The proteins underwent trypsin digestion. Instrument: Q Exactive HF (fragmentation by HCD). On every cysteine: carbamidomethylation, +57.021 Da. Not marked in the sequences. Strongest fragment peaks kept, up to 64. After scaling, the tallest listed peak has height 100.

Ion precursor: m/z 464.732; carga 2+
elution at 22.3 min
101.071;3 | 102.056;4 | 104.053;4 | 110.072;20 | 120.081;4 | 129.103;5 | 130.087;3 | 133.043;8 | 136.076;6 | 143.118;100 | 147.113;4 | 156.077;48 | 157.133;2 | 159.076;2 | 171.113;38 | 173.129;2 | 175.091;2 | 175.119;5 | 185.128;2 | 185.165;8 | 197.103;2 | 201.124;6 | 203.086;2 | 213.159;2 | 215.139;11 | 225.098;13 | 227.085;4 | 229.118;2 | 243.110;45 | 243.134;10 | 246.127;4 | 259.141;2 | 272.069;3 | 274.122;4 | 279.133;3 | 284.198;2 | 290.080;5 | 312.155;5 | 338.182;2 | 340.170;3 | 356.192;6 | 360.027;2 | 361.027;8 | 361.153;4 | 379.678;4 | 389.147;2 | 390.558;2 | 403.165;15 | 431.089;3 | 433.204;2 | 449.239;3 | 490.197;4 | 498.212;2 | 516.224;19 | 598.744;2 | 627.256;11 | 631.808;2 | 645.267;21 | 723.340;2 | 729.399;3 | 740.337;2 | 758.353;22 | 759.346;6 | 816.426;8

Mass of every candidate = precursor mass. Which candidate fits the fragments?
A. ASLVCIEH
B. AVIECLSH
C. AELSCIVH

Which one? B, AVIECLSH. Matching the b and y ions to the spectrum gives 2 for A, 9 for B and 1 for C.

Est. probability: 99%
Fragment matches: y1 at 156.077, y2 at 243.110, y3 at 356.192, y4 at 516.224, y5 at 645.267, y6 at 758.353, y6 2+ at 379.678, b2 at 171.113, b3 at 284.198, y2-H2O at 225.098, y3-H2O at 338.182, y4-H2O at 498.212, y5-H2O at 627.256, y6-H2O at 740.337, a2 at 143.118, LS-CO internal at 173.129, VI-CO internal at 185.165, LS internal at 201.124, VI internal at 213.159, IE-CO internal at 215.139, IE internal at 243.134, CL-CO internal at 246.127, EC-H2O internal at 272.069, CL internal at 274.122, EC internal at 290.080, CLS internal at 361.153, IEC internal at 403.165, ECLS internal at 490.197, imm E at 102.056, imm H at 110.072, imm C(cam) at 133.043